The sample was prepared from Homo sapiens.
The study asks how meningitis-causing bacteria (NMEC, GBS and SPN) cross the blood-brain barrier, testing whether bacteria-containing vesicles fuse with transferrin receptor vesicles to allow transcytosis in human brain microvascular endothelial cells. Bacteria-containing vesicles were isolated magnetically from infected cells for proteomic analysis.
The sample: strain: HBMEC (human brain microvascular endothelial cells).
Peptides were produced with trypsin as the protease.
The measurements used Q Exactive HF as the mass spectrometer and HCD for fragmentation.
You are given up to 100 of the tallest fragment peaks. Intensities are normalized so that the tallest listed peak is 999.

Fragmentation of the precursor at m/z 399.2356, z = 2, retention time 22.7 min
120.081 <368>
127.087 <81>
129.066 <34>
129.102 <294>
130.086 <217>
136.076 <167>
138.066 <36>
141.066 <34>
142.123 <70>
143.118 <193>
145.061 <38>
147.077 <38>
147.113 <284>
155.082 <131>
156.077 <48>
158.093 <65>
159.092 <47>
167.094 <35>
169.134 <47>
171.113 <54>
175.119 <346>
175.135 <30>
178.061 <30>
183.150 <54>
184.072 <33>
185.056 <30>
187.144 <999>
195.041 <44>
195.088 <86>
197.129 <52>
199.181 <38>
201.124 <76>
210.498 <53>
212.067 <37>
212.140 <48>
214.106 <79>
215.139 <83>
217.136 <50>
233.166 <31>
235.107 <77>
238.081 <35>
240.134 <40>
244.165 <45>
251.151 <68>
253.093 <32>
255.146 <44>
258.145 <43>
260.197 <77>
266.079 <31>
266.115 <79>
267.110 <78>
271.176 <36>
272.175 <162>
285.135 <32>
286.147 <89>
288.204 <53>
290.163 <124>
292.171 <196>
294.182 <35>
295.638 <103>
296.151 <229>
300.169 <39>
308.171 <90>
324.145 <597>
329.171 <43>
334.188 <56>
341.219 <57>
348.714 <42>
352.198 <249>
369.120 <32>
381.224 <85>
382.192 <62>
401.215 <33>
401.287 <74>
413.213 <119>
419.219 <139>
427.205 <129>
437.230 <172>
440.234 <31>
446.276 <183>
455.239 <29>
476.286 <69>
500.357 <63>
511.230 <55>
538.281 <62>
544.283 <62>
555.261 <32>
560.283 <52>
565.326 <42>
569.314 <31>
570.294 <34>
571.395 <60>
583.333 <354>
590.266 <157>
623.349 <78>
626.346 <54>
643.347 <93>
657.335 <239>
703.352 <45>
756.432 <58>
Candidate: TIHLTGR
ID confidence: 0.55
Alternative assignments: none found
Measured neutral mass: 796.457 Da
Fragment annotation: y1-NH3 (158.093); y1 (175.119); a2 (187.144); b2-H2O (197.129); b2 (215.139); y5(2+) (292.171); b3-H2O (334.188); y6(2+) (348.714); b3 (352.198); y4 (446.276); y5-H2O (565.326); y5 (583.333); b6 (623.349)